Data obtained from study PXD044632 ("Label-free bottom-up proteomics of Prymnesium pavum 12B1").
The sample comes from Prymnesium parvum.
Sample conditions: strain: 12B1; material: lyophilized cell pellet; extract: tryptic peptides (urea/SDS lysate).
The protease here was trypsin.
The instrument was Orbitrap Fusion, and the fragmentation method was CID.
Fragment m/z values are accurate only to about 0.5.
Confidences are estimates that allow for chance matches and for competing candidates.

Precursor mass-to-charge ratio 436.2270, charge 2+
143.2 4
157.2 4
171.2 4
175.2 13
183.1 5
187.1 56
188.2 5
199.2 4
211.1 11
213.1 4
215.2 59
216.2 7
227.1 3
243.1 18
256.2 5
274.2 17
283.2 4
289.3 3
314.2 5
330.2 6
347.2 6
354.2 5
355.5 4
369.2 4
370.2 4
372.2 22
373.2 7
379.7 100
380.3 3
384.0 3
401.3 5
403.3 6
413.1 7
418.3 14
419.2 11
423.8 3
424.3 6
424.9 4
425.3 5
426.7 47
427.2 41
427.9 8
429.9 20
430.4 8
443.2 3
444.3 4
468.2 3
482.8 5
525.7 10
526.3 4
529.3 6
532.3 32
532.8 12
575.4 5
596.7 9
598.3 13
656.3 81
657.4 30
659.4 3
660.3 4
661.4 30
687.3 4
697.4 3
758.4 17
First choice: LPEEEVR
Reliability: 99%
Modified residues: none
Formula: C37H62N10O14
Theoretical neutral mass: 870.4447 Da
Precursor mass error: -6.0 ppm
Share of listed intensity explained: 34%
Bond coverage: 6 of 6
Protein's organism: Prymnesium parvum
Observed mass: 870.439 Da
Residues whose order the peaks leave open: none
Marked peaks:
y1-H2O: 157.2
y1: 175.2
a2: 183.1
b2: 211.1
y2: 274.2
y6^2: 379.7
y3: 403.3
precursor-H2O^2: 427.2
y4: 532.3
b5: 598.3
y5: 661.4
b6: 697.4
y6: 758.4